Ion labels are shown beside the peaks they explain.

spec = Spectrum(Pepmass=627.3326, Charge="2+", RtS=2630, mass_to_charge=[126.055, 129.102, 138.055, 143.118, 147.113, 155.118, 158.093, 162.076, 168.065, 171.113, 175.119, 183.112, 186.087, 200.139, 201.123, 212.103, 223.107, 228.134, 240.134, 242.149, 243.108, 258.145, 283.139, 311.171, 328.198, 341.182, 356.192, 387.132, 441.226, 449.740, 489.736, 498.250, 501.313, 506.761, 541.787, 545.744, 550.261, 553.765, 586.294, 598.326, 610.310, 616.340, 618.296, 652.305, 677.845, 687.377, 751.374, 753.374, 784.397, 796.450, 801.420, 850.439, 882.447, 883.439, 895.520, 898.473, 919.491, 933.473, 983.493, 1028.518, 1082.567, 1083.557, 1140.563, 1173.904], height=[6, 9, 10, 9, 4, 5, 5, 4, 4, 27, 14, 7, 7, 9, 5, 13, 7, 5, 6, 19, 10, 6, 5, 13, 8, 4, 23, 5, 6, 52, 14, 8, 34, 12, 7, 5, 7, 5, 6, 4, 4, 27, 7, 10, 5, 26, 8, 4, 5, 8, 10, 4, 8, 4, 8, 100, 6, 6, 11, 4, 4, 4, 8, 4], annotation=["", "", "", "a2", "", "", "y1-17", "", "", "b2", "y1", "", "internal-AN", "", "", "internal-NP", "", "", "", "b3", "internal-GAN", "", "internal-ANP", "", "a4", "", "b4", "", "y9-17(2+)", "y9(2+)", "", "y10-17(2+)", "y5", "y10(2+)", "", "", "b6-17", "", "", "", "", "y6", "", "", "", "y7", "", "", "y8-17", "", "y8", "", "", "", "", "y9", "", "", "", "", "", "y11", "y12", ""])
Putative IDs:
1) IGANPNAN[Deamidated]GGVIR, almost certain, 99%
Chemical formula: C52H88N18O18
Mass error: -1.4 ppm
Intensity explained: 63%

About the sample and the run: Recorded for this sample: organism: human gut microbiota; material: fecal microbes (stool). Digestion: trypsin. Fragmentation by HCD; spectra measured on Orbitrap Fusion.